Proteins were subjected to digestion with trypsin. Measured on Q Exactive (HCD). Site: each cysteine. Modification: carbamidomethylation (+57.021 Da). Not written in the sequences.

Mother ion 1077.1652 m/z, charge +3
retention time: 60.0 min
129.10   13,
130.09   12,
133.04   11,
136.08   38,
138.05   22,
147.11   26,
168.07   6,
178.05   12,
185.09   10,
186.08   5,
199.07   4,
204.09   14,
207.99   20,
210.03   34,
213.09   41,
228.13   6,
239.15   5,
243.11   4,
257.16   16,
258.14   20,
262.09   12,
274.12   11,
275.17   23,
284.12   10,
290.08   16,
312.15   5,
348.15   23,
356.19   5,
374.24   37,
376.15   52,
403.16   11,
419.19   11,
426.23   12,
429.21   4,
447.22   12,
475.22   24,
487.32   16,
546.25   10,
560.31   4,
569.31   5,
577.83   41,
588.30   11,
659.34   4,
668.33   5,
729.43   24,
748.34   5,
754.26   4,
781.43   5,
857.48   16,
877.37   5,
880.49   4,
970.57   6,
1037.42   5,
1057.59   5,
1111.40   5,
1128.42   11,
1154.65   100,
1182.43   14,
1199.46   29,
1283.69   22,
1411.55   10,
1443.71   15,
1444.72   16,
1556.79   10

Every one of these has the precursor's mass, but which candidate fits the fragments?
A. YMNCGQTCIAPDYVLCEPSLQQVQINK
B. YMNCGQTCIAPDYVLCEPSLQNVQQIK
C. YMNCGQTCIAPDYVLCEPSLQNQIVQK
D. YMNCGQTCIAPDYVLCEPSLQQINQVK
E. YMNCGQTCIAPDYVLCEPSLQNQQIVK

Answer: C, YMNCGQTCIAPDYVLCEPSLQNQIVQK. Matched ions (b and y): 15 for A, 14 for B, 17 for C, 15 for D and 15 for E.

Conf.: 99%
Peak labels: 1154.65 is y_10, 376.15 is internal PDY, 577.83 is y_10++, 213.09 is internal PD, 136.08 is imm(Y), 374.24 is y_3, 1199.46 is b_10, 147.11 is y_1, 475.22 is internal PDYV, 729.43 is y_6, 275.17 is y_2, 1283.69 is y_11, 258.14 is y_2-NH3, 1444.72 is y_12 isotope, 857.48 is y_7, 290.08 is internal CE, 257.16 is y_2-H2O, 487.32 is y_4, 1443.71 is y_12, 1182.43 is b_10-NH3, 129.10 is y_1-H2O, 130.09 is y_1-NH3, 426.23 is internal PSLQ, 262.09 is internal TC, 1128.42 is b_9, 133.04 is imm(C(cam)), 588.30 is internal PDYVL, 274.12 is internal CI, 403.16 is internal LCE, 1556.79 is y_13, 284.12 is internal APD, 1411.55 is b_12, 185.09 is internal PS, 228.13 is internal VQ, 970.57 is y_8, 1111.40 is b_9-NH3, 1057.59 is y_9, 569.31 is y_10-NH3++, 668.33 is internal PSLQNQ, 356.19 is internal LQN, 243.11 is internal QN, 754.26 is b_6